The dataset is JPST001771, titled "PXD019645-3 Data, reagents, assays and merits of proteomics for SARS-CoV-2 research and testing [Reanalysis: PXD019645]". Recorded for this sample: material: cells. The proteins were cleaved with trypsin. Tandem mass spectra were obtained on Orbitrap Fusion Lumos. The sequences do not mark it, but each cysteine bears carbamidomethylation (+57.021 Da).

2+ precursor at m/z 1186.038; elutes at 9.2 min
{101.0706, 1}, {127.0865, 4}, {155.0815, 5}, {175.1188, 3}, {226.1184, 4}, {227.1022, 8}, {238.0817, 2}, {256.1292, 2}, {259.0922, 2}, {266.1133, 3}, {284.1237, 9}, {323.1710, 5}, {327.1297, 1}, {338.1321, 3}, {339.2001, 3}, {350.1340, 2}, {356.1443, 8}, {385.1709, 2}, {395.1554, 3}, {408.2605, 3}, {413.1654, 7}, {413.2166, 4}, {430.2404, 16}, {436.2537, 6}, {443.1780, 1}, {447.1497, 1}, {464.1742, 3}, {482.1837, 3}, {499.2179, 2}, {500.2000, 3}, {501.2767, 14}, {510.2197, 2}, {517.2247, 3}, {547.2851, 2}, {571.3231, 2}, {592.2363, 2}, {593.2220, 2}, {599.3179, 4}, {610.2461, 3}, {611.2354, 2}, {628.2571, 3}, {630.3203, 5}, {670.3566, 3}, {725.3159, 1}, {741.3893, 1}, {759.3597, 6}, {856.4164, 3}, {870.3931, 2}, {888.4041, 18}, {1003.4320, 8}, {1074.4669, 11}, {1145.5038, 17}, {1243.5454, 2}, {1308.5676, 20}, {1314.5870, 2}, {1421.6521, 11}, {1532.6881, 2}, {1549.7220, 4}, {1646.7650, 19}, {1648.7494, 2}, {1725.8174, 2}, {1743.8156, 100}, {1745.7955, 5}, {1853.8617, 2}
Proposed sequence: GPEESQPPQLYAADEEEAPGTR
Estimated confidence: confident
PTMs: none; Molecular formula: C100H151N27O40; Backbone bonds with an ion: 18 of 21; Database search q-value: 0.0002; Residues the ladder does not order: G1-P2, P19-T21
Peaks accounted for: {"y1": 175.1188, "y4": 430.2404, "y5": 501.2767, "y6": 630.3203, "y7": 759.3597, "y8": 888.4041, "y9": 1003.4320, "y10": 1074.4669, "y11": 1145.5038, "y12": 1308.5676, "y13": 1421.6521, "y14": 1549.7220, "y15": 1646.7650, "y16": 1743.8156, "b2": 155.0815, "b3": 284.1237, "b4": 413.1654, "b5": 500.2000, "b6": 628.2571, "b7": 725.3159, "y4-NH3": 413.2166, "y8-H2O": 870.3931, "y14-NH3": 1532.6881, "y16-H2O": 1725.8174, "y17-H2O": 1853.8617, "b3-H2O": 266.1133, "b4-H2O": 395.1554, "b5-H2O": 482.1837, "b6-H2O": 610.2461, "b6-NH3": 611.2354, "a2": 127.0865, "a3": 256.1292, "a4": 385.1709, "int(QP)": 226.1184, "int(PE)": 227.1022, "int(EE)": 259.0922, "int(QPP)": 323.1710, "int(PEE-H2O)": 338.1321, "int(PQL)": 339.2001, "int(PEE)": 356.1443, "int(PPQL)": 436.2537, "int(PEES)": 443.1780, "int(PPQLY)": 599.3179, "int(PPQLYA)": 670.3566, "imm Q": 101.0706}